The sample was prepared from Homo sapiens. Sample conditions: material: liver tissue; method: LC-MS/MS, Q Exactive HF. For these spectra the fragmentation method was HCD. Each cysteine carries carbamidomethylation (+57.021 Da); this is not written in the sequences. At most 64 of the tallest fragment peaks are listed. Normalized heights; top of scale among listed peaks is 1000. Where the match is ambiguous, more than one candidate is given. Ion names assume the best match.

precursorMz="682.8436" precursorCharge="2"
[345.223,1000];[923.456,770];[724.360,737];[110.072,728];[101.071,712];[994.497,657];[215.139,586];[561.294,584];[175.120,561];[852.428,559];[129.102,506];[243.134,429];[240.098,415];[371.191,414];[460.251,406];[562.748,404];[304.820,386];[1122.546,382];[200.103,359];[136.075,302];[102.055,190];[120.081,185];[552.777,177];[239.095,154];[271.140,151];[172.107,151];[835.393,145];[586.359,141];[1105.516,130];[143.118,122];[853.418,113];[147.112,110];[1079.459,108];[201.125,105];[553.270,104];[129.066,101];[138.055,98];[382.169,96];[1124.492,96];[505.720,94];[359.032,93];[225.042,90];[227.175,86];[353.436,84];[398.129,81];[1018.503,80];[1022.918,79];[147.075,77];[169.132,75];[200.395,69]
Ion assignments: 175.120: y1 +R; 345.223: y3 +AV; 460.251: y4 +N(deam); 561.294: y5 +T; 724.360: y6 +Y; 852.428: y7 +Q; 923.456: y8 +A; 994.497: y9 +A; 1122.546: y10 +Q; 243.134: b2 +IE; 371.191: b3 +Q; 835.393: y7-NH3; 1105.516: y10-NH3; 552.777: y10-H2O^2; 553.270: y10-NH3^2; 215.139: a2; 172.107: QA-CO internal; 200.103: QA internal; 271.140: QAA internal; 101.071: imm(Q); 102.055: imm(E); 136.075: imm(Y)
Leading candidate: IEQAAQYTN(deam)AVR
Estimated confidence: 99%
Close rivals: none found
Modified residues: deamidation on N9
Molecular formula: C58H93N17O21
Monoisotopic mass: 1363.6732 Da
Precursor error: -0.4 ppm
Matched intensity: 67%
Bond coverage: 9 of 11
Source protein: U2 small nuclear ribonucleoprotein A' (SNRPA1, P09661)